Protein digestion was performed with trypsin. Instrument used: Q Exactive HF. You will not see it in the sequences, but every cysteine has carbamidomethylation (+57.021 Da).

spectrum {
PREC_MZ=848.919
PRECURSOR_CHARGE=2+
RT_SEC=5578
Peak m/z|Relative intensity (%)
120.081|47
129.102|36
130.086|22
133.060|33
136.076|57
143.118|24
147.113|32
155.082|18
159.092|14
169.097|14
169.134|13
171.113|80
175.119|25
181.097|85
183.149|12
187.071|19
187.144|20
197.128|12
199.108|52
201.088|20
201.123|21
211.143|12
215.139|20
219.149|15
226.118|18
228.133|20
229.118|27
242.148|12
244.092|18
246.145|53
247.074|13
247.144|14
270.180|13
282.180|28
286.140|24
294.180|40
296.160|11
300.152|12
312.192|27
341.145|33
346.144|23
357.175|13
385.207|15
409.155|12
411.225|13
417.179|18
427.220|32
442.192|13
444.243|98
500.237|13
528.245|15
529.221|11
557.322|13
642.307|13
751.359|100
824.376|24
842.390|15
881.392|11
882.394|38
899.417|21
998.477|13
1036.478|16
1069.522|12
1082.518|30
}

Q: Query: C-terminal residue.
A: K (lysine).

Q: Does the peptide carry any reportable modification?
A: No reportable modification.

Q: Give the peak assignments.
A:
147.113  y1
411.225  y3
751.359  y6
882.394  y7
1082.518  y9
171.113  b2
270.180  b3
385.207  b4
129.102  y1-H2O
130.086  y1-NH3
143.118  a2
286.140  internal AVD
341.145  internal PQD
346.144  internal VDM
417.179  internal AVDM
442.192  internal PQDT
136.076  imm(Y)

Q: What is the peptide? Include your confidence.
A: VAVDMVSLMPQDTYK 0.99

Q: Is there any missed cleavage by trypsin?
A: Count: 0.

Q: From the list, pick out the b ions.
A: b2, b3 and b4.